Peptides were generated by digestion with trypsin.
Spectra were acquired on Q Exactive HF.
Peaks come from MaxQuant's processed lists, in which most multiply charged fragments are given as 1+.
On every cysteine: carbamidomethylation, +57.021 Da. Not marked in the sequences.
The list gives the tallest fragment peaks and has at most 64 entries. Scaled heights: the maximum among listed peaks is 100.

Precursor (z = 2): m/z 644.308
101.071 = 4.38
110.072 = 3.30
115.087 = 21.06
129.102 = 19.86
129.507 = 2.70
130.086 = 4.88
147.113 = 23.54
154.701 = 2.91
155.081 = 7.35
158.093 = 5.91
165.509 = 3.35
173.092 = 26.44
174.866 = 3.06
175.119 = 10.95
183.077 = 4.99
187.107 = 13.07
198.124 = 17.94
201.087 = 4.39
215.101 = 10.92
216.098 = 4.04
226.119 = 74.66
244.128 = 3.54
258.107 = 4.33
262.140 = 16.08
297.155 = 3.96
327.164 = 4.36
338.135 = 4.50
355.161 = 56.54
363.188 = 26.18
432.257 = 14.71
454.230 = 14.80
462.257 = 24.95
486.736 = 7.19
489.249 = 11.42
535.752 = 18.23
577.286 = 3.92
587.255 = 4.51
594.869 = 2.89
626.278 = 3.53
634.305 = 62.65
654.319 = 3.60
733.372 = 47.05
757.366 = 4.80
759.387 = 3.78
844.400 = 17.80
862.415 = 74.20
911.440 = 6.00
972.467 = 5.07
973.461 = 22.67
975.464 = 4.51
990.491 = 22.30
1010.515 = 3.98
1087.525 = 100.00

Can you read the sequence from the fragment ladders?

The precursor at m/z 644.308 with charge 2+ has a neutral mass of 1286.601 Da.

y series | from C-terminus | start H2O + H+ (19.018):
y1 147.113: +128.095 = K
y2 262.140: +115.027 = D
y3 363.188: +101.048 = T
y4 462.257: +99.069 = V
y5 577.286: +115.029 = D
y6 634.305: +57.019 = G
y7 733.372: +99.067 = V
y8 862.415: +129.043 = E
y10 1087.525: +225.110 = possibly P + Q (order not shown)
The whole peptide (MH+) lies 200.08 above the last y ion, matching possibly A + E (order not shown)

b series (read from the N-terminus; start 1.007, a proton):
b2 201.087: +200.080 = possibly A + E (order not shown)
b? 654.319: +453.232 = residues not identified by this step

These steps get as far as <200.080><225.110>EVGDVTDK, leaving the gaps open.

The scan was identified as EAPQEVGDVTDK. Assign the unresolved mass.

200.080 Da is EA, whose residues add up to 200.080.
225.110 Da is PQ, whose residues add up to 225.111.
Whole peptide: calculated 1286.599 Da, measured 1286.601.

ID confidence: secure
Ion assignments: imm Q at 101.071; y1-18 at 129.102; y1-17 at 130.086; y1 at 147.113; a2 at 173.092; b2-18 at 183.077; int(DV-28) at 187.107; int(PQ-28) at 198.124; b2 at 201.087; int(DV) at 215.101; int(PQ) at 226.119; y2-18 at 244.128; int(QE) at 258.107; y2 at 262.140; int(APQ) at 297.155; int(PQE) at 355.161; y3 at 363.188; int(PQEV) at 454.230; y4 at 462.257; y9-18^2 at 486.736; y10-17^2 at 535.752; y5 at 577.286; int(PQEVGD) at 626.278; y6 at 634.305; b6 at 654.319; y7 at 733.372; y8-18 at 844.400; y8 at 862.415; y9-18 at 972.467; y9-17 at 973.461; y10 at 1087.525